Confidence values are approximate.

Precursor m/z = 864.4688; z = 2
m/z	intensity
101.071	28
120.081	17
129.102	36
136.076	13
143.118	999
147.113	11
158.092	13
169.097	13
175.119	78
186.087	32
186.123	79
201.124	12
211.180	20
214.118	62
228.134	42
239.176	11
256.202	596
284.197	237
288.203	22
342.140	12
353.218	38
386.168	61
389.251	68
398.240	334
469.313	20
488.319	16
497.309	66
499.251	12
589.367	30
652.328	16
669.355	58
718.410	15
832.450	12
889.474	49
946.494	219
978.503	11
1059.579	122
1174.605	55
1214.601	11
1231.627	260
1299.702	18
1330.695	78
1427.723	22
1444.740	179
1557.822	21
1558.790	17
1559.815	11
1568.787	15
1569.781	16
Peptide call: [+57.0215]-ILNVGDIGGNETVTLR
Probability: 80%
Neutral mass: 1726.923 Da
Fragment matches:
mz,ion
143.118,a1
158.092,y1-NH3
175.119,y1
186.123,internal NV-CO
201.124,internal TV
214.118,internal NV
228.134,internal LN
256.202,a2
284.197,b2
288.203,y2
386.168,internal NVGD
389.251,y3
398.240,b3
469.313,a4
488.319,y4
497.309,b4
589.367,y5
652.328,b6-NH3
669.355,b6
718.410,y6
832.450,y7
889.474,y8
946.494,y9
1059.579,y10
1174.605,y11
1214.601,y12-NH3
1231.627,y12
1330.695,y13
1427.723,y14-NH3
1444.740,y14
1557.822,y15

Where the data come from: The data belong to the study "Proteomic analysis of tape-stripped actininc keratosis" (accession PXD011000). Origin (species): Homo sapiens. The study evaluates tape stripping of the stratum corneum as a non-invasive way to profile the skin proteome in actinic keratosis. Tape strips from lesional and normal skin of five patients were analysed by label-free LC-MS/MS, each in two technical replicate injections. Sample conditions: material: skin stratum corneum (tape strip); clinical group: actinic keratosis lesion. For digestion, trypsin was used. Fragmentation: HCD; instrument: Q Exactive.